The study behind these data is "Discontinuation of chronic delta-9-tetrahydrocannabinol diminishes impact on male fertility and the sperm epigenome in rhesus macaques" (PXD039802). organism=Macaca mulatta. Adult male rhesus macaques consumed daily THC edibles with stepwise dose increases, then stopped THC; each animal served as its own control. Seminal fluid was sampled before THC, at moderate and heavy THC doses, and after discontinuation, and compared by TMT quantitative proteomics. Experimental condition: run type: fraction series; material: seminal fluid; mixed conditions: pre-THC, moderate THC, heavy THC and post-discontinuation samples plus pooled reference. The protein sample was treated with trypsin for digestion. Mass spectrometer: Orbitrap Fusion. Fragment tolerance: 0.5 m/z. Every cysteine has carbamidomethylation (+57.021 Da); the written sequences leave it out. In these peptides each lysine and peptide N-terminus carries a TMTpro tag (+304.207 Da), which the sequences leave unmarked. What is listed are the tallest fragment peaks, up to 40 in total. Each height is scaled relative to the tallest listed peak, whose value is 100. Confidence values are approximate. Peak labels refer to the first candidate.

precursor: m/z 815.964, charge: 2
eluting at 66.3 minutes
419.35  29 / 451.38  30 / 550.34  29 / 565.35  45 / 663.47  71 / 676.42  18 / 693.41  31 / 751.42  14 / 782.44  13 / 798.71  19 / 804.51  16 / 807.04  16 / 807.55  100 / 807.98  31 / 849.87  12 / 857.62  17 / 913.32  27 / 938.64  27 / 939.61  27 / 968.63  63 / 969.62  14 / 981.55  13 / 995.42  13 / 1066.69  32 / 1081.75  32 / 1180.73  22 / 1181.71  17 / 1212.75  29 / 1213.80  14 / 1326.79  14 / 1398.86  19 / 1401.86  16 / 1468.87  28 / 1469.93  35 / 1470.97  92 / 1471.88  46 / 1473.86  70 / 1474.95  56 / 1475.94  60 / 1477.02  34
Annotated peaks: {"y1": 451.38, "y2": 565.35, "y3": 693.41, "y5": 968.63, "y6": 1081.75, "y7": 1212.75, "b1": 419.35, "b2": 550.34, "b3": 663.47, "b5": 938.64, "b6": 1066.69, "b7": 1180.73, "y3-NH3": 676.42, "y4-NH3": 804.51, "prec-H2O^2": 807.04, "y5 isotope": 969.62, "b7 isotope": 1181.71, "y7 isotope": 1213.80}
Possible identities:
#1 NMLFQQNK, 99%
Mods: only the fixed ones
Calculated monoisotopic mass: 1629.9158 Da
Share of listed intensity explained: 41%
Bonds covered: 6 of 7
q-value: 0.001
Order taken from the database: F4-Q5